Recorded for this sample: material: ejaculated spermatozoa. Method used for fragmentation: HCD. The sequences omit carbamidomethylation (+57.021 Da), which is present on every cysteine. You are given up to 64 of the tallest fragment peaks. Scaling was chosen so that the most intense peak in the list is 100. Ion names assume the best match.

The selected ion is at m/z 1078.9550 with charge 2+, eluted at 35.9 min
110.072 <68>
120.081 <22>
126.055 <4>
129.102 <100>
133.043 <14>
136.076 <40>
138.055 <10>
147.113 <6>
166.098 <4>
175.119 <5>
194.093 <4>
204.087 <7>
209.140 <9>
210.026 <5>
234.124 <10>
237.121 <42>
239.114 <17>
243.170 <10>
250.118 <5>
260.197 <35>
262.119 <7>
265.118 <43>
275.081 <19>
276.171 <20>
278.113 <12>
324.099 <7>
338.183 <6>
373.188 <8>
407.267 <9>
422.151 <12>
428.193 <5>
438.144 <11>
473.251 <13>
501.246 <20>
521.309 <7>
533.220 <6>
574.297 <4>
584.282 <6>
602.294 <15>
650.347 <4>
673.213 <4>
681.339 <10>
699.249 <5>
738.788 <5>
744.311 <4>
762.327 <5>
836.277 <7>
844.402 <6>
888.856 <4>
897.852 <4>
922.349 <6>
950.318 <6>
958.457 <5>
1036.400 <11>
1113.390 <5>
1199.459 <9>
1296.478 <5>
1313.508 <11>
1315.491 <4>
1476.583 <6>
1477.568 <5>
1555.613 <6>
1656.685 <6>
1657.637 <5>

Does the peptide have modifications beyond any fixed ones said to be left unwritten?
Negative.

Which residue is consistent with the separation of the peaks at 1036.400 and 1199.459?
The gap amounts to 163.059; the matching residue is tyrosine (Y) at residue mass 163.063.

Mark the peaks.
110.072 → imm(H)
120.081 → imm(F)
133.043 → imm(C(cam))
136.076 → imm(Y)
234.124 → int NF-CO
237.121 → a2
239.114 → int HT
243.170 → y2-NH3
250.118 → int NY-CO
260.197 → y2
262.119 → int NF
265.118 → b2
275.081 → int CN
276.171 → int FK
278.113 → int NY
324.099 → int YC
338.183 → int VHT
407.267 → y3
422.151 → int CNF
438.144 → int CNY
473.251 → a4
501.246 → b4
521.309 → y4
574.297 → a5
584.282 → b5-H2O
602.294 → b5
681.339 → y5
738.788 → b11++
744.311 → b6-H2O
762.327 → b6
844.402 → y6
888.856 → y13-NH3++
922.349 → b7
1036.400 → b8
1199.459 → b9
1296.478 → b10-NH3
1313.508 → b10
1476.583 → b11
1555.613 → y11

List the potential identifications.
TYVHTCCNYNYCNFKL - 99%

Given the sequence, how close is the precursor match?
The mass error is +1.9 ppm, as the calculated m/z is 1078.9530.

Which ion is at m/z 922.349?
m/z 922.349 is identified as b7, representing the first 7 residues (TYVHTCC), charge 1+.